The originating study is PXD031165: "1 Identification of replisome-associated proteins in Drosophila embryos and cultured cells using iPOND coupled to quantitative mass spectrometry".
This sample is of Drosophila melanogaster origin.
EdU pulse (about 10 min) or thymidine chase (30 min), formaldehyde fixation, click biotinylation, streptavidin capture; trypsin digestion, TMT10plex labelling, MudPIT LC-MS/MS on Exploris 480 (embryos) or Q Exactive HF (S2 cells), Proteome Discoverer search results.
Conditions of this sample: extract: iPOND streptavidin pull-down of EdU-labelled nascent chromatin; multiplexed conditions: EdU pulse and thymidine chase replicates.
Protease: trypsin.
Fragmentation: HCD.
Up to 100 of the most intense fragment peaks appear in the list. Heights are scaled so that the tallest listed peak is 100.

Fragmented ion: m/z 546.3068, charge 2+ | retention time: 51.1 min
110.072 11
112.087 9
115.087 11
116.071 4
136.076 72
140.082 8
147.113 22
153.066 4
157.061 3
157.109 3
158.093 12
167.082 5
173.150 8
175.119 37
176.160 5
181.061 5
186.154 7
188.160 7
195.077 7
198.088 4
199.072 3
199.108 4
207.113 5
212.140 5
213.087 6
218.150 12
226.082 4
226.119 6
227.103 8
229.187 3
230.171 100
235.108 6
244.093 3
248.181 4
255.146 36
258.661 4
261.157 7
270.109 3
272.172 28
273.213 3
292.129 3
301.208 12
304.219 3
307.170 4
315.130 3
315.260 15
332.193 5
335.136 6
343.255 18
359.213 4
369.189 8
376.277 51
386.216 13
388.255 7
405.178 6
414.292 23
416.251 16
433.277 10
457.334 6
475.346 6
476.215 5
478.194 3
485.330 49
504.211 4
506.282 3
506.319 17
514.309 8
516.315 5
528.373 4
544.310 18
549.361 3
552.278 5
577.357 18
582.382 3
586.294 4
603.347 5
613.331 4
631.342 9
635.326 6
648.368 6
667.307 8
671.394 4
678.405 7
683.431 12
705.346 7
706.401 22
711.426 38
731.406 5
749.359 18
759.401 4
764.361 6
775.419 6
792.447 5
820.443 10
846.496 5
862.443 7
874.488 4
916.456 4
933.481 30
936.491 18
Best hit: (tmt)-IYAENPR (prob. 99%)
Modified residues: a TMT 6/10/11-plex tag on the N-terminus
Molecular formula: C46[13C]4H79N12[15N]O14
Theoretical neutral mass: 1090.5974 Da
Protein's organism: Drosophila melanogaster
Precursor neutral mass: 1090.599 Da
Peak labels: [(112.09, "imm. R-NH3"), (136.08, "imm. Y"), (157.11, "y(1)-H2O"), (158.09, "y(1)-NH3"), (175.12, "y(1)"), (230.17, "tag ion"), (255.15, "y(2)-NH3"), (272.17, "y(2)"), (315.13, "int AEN"), (315.26, "a(1)"), (343.26, "b(1)"), (369.19, "y(3)-NH3"), (386.22, "y(3)"), (478.19, "int YAEN"), (506.32, "b(2)"), (549.36, "a(3)"), (577.36, "b(3)"), (586.29, "y(5)"), (678.41, "a(4)"), (706.40, "b(4)"), (749.36, "y(6)"), (792.45, "a(5)"), (820.44, "b(5)")]